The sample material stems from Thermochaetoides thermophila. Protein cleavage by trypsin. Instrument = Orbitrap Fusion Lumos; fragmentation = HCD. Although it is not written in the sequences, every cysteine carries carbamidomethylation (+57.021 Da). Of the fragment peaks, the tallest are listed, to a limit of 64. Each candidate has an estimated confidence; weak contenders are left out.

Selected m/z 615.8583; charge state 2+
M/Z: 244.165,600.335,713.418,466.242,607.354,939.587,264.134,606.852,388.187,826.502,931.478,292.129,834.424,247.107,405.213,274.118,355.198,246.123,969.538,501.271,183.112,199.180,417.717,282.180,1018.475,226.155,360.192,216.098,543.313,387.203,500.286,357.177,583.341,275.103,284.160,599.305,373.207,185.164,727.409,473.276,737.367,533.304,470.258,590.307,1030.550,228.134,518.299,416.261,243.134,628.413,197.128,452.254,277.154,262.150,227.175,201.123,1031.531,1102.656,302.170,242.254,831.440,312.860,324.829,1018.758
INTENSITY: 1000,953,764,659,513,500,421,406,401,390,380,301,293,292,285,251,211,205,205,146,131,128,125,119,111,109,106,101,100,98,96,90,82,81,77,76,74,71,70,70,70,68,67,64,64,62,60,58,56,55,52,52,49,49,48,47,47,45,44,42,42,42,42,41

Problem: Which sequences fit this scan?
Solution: QYLLLGGLEPK
P(correct): 99%

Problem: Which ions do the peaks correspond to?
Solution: 199.180 internal LL-CO, 226.155 y2-H2O, 227.175 internal LL, 228.134 internal LGG, 243.134 internal LE, 244.165 y2, 264.134 a2, 274.118 b2-H2O, 275.103 b2-NH3, 277.154 internal YL, 292.129 b2, 355.198 y3-H2O, 357.177 internal GGLE, 373.207 y3, 387.203 b3-H2O, 388.187 b3-NH3, 405.213 b3, 500.286 b4-H2O, 501.271 b4-NH3, 518.299 b4, 543.313 y5, 600.335 y6, 606.852 parent-H2O++, 607.354 parent-H2O++ isotope, 713.418 y7, 727.409 b7-H2O, 826.502 y8, 939.587 y9, 969.538 b9-H2O, 1102.656 y10
Further peaks fit a co-eluting peptide: VTVPPFSWAAR, 2+, precursor 615.83. Ions: 201.123 b2, 590.307 y5, 737.367 y6, 834.424 y7, 931.478 y8, 1030.550 y9